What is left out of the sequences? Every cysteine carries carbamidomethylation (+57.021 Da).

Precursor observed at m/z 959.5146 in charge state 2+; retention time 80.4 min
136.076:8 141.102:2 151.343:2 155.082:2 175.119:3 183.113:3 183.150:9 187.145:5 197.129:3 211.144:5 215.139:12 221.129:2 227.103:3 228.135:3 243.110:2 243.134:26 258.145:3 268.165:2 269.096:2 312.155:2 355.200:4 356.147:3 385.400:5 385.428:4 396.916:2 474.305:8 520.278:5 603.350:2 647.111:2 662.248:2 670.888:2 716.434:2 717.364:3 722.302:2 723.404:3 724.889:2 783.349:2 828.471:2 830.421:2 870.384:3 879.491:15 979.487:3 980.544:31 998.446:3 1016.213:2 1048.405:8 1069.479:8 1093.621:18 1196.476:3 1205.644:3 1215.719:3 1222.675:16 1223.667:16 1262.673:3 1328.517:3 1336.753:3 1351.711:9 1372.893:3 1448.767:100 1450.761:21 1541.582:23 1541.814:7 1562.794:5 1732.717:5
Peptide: LELNPEELTYLESLVR [99%]
Modifications: none
Bond coverage: 12 of 15
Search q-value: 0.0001
Measured neutral mass: 1917.015 Da
Stretches of unproven order: L1-E2, S13-V15
Fragment assignments:
136.076 imm Y
175.119 y1
215.139 a2
227.103 int PE
228.135 int LN
243.134 b2
356.147 int PEE
474.305 y4
603.350 y5
716.434 y6
724.889 y12(2+)
879.491 y7
980.544 y8
1093.621 y9
1205.644 y10-NH3
1222.675 y10
1351.711 y11
1448.767 y12
1562.794 y13

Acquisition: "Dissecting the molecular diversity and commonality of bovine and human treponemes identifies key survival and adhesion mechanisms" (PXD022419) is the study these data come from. Experimental condition: organism: Treponema phagedenis; material: cell pellet. Protein digestion was performed with trypsin. The data come from Q Exactive.